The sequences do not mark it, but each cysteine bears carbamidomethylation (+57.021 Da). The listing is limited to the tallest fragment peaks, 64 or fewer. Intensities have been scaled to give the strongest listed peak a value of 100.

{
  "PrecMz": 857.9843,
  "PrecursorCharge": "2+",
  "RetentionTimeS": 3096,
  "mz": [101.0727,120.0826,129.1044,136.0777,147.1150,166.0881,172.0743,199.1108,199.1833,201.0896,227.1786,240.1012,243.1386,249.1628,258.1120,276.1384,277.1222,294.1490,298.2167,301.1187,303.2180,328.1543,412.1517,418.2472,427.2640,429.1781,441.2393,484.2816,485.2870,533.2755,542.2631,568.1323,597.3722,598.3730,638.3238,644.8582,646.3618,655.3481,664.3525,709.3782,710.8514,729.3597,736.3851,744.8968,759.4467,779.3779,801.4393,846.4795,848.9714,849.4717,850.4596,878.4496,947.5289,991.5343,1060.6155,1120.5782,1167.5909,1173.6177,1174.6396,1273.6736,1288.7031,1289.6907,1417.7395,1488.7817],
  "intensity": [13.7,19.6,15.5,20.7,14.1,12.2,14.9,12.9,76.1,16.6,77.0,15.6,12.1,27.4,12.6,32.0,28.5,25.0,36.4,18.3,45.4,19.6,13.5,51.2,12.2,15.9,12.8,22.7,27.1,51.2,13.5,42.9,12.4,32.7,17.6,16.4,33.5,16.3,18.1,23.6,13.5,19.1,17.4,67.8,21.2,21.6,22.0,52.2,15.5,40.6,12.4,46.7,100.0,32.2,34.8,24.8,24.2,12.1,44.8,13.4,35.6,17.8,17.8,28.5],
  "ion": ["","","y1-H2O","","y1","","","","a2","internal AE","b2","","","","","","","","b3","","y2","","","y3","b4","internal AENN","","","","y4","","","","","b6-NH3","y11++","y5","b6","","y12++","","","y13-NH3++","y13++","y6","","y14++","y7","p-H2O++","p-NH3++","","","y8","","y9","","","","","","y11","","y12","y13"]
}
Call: LLAENNLTSLIDDRK
Est. probability: 99%
Modifications: none; Formula: C73H127N21O26; Share of listed intensity explained: 56%; Cleavages seen: 13 of 14; Protein: Proline--tRNA ligase (proS, A0A2X0R1A9); Residues: 495-509; Order not fixed by the main ion series: none

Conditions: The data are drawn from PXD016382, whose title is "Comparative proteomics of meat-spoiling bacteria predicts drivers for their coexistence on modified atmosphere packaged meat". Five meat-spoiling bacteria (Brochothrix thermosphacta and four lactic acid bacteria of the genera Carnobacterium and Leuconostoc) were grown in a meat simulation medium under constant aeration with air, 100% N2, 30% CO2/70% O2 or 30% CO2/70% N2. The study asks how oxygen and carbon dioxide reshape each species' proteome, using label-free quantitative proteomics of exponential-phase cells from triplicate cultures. The sample: material: bacterial cells; medium: meat simulation medium; time: exponential growth phase. Cleavage enzyme: trypsin. Spectra were acquired by HCD fragmentation; the instrument was Q Exactive HF-X.